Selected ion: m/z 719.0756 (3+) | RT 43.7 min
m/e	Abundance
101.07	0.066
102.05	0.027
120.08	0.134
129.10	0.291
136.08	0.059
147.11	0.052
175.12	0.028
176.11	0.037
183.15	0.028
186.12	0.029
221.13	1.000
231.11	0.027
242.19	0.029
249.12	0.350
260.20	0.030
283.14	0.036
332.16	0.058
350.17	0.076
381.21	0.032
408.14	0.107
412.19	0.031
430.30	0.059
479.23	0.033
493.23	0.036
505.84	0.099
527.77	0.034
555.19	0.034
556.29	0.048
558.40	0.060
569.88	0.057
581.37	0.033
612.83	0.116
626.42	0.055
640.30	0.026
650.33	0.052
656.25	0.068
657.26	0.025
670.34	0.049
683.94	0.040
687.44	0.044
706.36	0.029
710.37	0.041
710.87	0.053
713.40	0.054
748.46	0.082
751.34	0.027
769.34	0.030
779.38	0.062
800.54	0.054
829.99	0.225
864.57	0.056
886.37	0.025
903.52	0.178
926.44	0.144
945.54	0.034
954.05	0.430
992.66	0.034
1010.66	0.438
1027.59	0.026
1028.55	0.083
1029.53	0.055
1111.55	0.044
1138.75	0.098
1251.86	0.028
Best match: TFTFYEDIKPLLEKGLIK (0.99)
Modifications: none
Precursor error: +3.4 ppm
Species: Akkermansia muciniphila
Measured neutral mass: 2154.205 Da
Stretches of unproven order: P10-L12, G15-L16
Peak identities: 102.05 -> imm. E | 120.08 -> imm. F | 129.10 -> y(1)-H2O | 136.08 -> imm. Y | 147.11 -> y(1) | 186.12 -> int(KG) | 221.13 -> a(2) | 231.11 -> b(2)-H2O | 242.19 -> y(2)-H2O | 249.12 -> b(2) | 260.20 -> y(2) | 332.16 -> b(3)-H2O | 350.17 -> b(3) | 408.14 -> int(YED) | 412.19 -> int(TFY) | 430.30 -> y(4) | 479.23 -> b(4)-H2O | 505.84 -> y(9)++ | 558.40 -> y(5) | 569.88 -> y(10)++ | 626.42 -> y(11)++ | 683.94 -> y(12)++ | 687.44 -> y(6) | 713.40 -> precursor-NH3+++ | 748.46 -> y(13)++ | 829.99 -> y(14)++ | 903.52 -> y(15)++ | 945.54 -> y(16)-NH3++ | 954.05 -> y(16)++ | 1010.66 -> y(9) | 1027.59 -> y(17)++ | 1138.75 -> y(10)

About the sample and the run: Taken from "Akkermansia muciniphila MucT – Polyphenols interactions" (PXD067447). The sample was obtained from Akkermansia muciniphila ATCC BAA-835. Sample details: strain: MucT (ATCC BAA-835); material: cells; medium: basal medium; treatment: vehicle control; time: 12 h. Digestion protease: trypsin. Fragmentation was carried out by HCD, with Orbitrap Exploris 480 as the instrument.